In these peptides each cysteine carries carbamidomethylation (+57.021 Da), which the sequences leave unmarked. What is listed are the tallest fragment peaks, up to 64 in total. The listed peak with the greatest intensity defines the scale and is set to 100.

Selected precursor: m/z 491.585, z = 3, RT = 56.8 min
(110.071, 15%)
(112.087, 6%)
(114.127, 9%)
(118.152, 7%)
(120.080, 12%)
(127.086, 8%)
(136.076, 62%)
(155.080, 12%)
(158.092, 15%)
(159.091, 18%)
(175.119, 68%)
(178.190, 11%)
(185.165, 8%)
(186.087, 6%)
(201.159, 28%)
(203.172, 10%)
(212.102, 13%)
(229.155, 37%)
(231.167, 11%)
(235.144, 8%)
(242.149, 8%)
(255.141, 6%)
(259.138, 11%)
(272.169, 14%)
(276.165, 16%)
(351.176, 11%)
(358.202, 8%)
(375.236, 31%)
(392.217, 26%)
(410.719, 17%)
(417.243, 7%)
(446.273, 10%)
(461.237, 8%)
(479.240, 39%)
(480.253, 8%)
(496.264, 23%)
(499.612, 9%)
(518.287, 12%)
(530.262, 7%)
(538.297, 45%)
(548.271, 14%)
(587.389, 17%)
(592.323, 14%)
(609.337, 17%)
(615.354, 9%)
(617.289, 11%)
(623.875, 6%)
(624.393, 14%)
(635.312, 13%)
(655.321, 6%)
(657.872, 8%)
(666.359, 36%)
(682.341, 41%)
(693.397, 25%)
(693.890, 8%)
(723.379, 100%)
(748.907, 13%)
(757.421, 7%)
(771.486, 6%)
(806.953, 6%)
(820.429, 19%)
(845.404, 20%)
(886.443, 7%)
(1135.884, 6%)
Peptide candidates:
1. (me2)-SLYSSSPGGAYVTR (confidence 90%)
Modified residues: dimethylation on the N-terminus
Monoisotopic mass: 1471.7307 Da
Explained intensity: 56%
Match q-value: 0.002
Protein's organism: Mus musculus
Neutral mass: 1471.733 Da
Stretches of unproven order: S1-L2
Fragment annotation:
175.119  y1 +R
276.165  y2 +T
375.236  y3 +V
538.297  y4 +Y
609.337  y5 +A
666.359  y6 +G
723.379  y7 +G
820.429  y8 +P
410.719  y8^2+
229.155  b2 +(me2)-SL
392.217  b3 +Y
158.092  y1-NH3
259.138  y2-NH3
358.202  y3-NH3
461.237  b4-H2O
548.271  b5-H2O
635.312  b6-H2O
201.159  a2
127.086  int(PG-CO)
155.080  int(PG)
186.087  int(GGA)
212.102  int(PGG)
112.087  R-NH3 immonium
136.076  Y immonium

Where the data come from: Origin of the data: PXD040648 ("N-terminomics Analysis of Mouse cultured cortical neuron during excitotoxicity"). In terms of species, the sample is from Mus musculus. The study asks which neuronal proteins are proteolytically processed during glutamate-induced excitotoxicity, using N-terminomics (TAILS) on cultured mouse cortical neurons. Untreated neurons and neurons treated with 100 µM glutamate, with or without 20 µM calpeptin, for 30 or 240 min were differentially dimethyl-labelled and combined 1:1, in three biological replicates. These runs appear to be fractions of a calpeptin plus glutamate, 240 min, replicate 3 mix. Recorded for this sample: strain: C57BL/6; material: primary cortical neurons (embryonic, 7 days in vitro); medium: neurobasal medium with B27; extract: N-terminal peptide enrichment (TAILS); fraction: fraction 2. Digestion protease: trypsin. Tandem mass spectra were obtained on LTQ Orbitrap by means of HCD fragmentation.